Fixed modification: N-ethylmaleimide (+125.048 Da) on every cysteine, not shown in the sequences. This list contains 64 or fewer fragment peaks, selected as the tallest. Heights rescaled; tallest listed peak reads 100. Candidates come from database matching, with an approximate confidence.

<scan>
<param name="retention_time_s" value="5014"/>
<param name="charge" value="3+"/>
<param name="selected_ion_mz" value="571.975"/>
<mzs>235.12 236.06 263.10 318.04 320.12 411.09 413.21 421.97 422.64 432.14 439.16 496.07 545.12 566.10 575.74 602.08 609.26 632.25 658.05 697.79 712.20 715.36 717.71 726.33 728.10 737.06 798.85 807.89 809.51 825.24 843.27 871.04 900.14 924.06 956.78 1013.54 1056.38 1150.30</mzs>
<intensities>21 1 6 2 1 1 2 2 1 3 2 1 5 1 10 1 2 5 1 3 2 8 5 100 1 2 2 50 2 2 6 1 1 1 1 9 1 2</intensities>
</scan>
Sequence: VYGMLHGIQGLLQER (near certain)
Modifications: none | Chemical formula: C76H124N22O21S | Monoisotopic mass: 1712.9032 Da | Residues the ladder does not order: G7-I8, G10-L11, Q13-R15
Peaks accounted for: 235.12 = a2; 263.10 = b2; 320.12 = b3; 413.21 = y7-H2O++; 432.14 = y3; 545.12 = y4; 575.74 = y10++; 632.25 = y11++; 697.79 = y12++; 715.36 = y6; 726.33 = y13++; 798.85 = y14-H2O++; 807.89 = y14++; 843.27 = y7; 1013.54 = y9

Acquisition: Protein digestion was performed with trypsin. Fragmentation was carried out by HCD, with Orbitrap Fusion Lumos as the instrument. Expect fragment mass errors of up to 0.5 m/z.